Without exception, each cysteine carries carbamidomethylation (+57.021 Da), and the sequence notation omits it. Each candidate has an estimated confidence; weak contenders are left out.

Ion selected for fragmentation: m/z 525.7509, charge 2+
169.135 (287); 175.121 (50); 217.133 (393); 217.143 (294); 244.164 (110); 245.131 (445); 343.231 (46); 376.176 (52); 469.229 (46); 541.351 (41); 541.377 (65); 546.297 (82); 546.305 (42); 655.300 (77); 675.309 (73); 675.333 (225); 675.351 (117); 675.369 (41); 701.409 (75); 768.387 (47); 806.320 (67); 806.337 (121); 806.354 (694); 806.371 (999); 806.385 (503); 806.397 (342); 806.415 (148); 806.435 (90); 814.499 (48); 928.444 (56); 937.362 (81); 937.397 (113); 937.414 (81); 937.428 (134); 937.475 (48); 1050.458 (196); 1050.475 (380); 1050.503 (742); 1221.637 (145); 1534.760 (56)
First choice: LMMEEIER (99%)
Matched intensity: 40%; Bonds covered: 5 of 7; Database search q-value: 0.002; Measured neutral mass: 1049.487 Da; Order taken from the database: E5-E7
Peak labels: {"175.121": "y1", "217.133": "a2", "245.131": "b2", "376.176": "b3", "546.297": "y4", "675.333": "y5", "806.371": "y6", "937.414": "y7", "1050.503": "prec"}

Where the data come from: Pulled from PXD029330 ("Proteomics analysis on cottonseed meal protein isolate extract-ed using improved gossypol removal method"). The sample comes from Gossypium hirsutum. The sample: material: cottonseed meal protein isolate; treatment: gossypol removal (phosphoric acid in ethanol). Protease: trypsin. The spectra were recorded on TripleTOF 6600.